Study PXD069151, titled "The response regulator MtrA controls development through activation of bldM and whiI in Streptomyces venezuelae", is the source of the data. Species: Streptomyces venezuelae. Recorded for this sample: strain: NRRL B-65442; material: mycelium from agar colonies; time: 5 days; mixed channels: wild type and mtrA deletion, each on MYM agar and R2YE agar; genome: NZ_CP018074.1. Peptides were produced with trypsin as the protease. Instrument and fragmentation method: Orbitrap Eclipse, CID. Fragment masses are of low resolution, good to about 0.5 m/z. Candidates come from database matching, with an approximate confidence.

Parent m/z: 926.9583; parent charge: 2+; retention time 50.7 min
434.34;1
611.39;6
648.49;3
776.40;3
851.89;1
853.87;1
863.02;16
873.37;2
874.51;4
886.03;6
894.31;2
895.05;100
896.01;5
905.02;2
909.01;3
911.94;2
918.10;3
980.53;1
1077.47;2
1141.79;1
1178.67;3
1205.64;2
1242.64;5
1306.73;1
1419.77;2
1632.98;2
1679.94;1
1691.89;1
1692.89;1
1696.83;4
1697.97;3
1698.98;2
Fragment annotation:
611.39	y2
1242.64	b9
918.10	p-H2O++
776.40	b5
648.49	b3
1205.64	y8
1077.47	y6
873.37	y4
1419.77	y10
980.53	b7
Leading candidate: (tmtpro)-ELTGAGM(ox)M(ox)DC(cam)K(tmtpro)
P(correct): 0.90
Runners-up: none close
Modifications: a TMTpro tag on the N-terminus, oxidation on M7, oxidation on M8, carbamidomethylation on C10 and a TMTpro tag on K11
Chemical formula: C63[13C]14H131N15[15N]4O26S3
Theoretical neutral mass: 1851.9026 Da
Matched intensity: 15%
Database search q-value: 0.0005
Species: Streptomyces venezuelae
Measured neutral mass: 1851.902 Da
Order taken from the database: L2-T3, G4-A5, G6-M7, M8-D9, C10-K11